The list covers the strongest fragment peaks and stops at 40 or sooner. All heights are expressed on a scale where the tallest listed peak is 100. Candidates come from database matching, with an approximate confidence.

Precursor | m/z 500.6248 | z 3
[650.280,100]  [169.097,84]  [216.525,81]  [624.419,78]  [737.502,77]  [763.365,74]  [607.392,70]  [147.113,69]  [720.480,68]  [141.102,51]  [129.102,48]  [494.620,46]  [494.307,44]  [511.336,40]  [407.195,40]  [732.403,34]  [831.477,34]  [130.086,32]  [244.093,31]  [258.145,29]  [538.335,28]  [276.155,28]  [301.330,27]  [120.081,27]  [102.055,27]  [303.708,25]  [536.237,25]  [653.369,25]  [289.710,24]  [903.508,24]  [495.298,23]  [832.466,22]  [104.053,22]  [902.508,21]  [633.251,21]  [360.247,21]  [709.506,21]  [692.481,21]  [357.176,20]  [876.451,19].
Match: QIRILLLNEMEK
Chance of being right: 0.99
Modifications: none
Elemental formula: C66H118N18O19S
Matched intensity: 69%
Backbone bonds with an ion: 8 of 11
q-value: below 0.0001
Precursor neutral mass: 1498.853 Da
Order taken from the database: Q1-I4
Matched peaks: y1 = 147.113; y2 = 276.155; y3 = 407.195; y4 = 536.237; y5 = 650.280; y6 = 763.365; y7 = 876.451; b4 = 511.336; b5 = 624.419; b6 = 737.502; y1-H2O = 129.102; y1-NH3 = 130.086; y2-H2O = 258.145; y5-NH3 = 633.251; b4-NH3 = 494.307; b5-NH3 = 607.392; b5-H2O++ = 303.708; b6-NH3 = 720.480; b6-H2O++ = 360.247; b9-H2O++ = 538.335; a6 = 709.506; p-H2O+++ = 494.620; internal-NE = 244.093; internal-LNE = 357.176; immonium E = 102.055; immonium M = 104.053

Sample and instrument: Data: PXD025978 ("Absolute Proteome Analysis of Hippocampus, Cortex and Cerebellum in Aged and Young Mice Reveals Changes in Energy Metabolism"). Sample source (organism): Mus musculus. Digestion of the proteins employed trypsin. Acquisition details: instrument Q Exactive HF, fragmentation HCD.